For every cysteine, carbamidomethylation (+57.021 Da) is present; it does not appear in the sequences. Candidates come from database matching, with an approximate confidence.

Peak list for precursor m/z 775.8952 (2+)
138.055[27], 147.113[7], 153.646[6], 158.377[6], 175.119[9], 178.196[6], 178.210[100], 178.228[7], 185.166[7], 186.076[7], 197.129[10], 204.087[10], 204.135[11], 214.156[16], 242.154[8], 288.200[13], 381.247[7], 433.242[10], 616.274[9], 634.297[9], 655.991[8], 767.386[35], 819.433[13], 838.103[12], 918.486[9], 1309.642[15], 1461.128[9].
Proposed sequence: QINNYVEKETQGK
Reliability: 99%
Alternative assignments: nothing close
Formula: C66H107N19O24
Calculated monoisotopic mass: 1549.7736 Da
Precursor mass error: +1.4 ppm
Intensity explained: 34%
Cleavages seen: 6 of 12
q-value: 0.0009
Residues whose order the peaks leave open: Q1-I2, N3-Y5, E7-E9, T10-Q11
Peaks accounted for: 767.39 = prec-NH3++, 214.16 = a(2)+, 1309.64 = y(11)+, 819.43 = y(7)+, 204.14 = y(2)+, 433.24 = y(4)+, 616.27 = b(5)-NH3+, 918.49 = y(8)+, 242.15 = b(2)+, 147.11 = y(1)+

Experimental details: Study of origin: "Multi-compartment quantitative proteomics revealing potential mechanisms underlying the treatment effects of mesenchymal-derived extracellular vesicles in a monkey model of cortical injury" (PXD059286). Source organism: Macaca mulatta. The sample: material: depleted plasma; health: cortical injury of primary motor cortex; time: 14 days after injury (before second infusion). The protease here was trypsin. Peptides were fragmented with HCD and the spectra were recorded on Orbitrap Fusion Lumos.